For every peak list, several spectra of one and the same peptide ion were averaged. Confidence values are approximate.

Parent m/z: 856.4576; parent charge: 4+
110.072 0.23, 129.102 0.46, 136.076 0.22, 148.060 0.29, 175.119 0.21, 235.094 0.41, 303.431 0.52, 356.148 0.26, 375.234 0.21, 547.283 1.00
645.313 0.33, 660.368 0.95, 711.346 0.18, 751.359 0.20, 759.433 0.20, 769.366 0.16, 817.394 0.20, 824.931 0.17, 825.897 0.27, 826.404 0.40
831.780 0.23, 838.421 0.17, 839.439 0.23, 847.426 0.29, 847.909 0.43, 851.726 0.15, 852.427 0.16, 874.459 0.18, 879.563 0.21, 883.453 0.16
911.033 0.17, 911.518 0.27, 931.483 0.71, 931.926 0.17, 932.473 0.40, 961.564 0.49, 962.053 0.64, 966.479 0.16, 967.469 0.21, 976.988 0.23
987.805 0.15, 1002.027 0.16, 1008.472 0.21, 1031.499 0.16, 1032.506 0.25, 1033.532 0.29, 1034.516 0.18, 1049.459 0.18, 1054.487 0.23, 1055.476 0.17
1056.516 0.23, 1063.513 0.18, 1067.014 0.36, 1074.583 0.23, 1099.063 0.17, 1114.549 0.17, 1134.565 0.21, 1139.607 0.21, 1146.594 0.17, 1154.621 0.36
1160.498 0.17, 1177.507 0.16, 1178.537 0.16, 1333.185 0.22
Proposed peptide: KAKPVLLEPIM[+15.9949]KVEVETPEENTGDVIGDLSR
Confidence: 90%
Molecular formula: C149H252N38O51S | Monoisotopic mass: 3421.8014 Da | Matched intensity: 33% | Backbone bonds with an ion: 10 of 30 | Source protein: Elongation factor G (fusA, P0A6M8) | Location: 607-637 | Stretches of unproven order: K1-E8, P9-E16, P18-T22, G27-D28, L29-S30
Marked peaks: 175.119 is y1, 356.148 is internal-PEE, 375.234 is y3, 547.283 is y5, 660.368 is y6, 751.359 is y14^2, 759.433 is y7, 874.459 is y8, 879.563 is b8, 911.033 is b16^2, 931.483 is y9, 932.473 is y9 iso1, 961.564 is b17^2, 962.053 is b17^2 iso1

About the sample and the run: Organism(s): Escherichia coli. Fragmentation: HCD.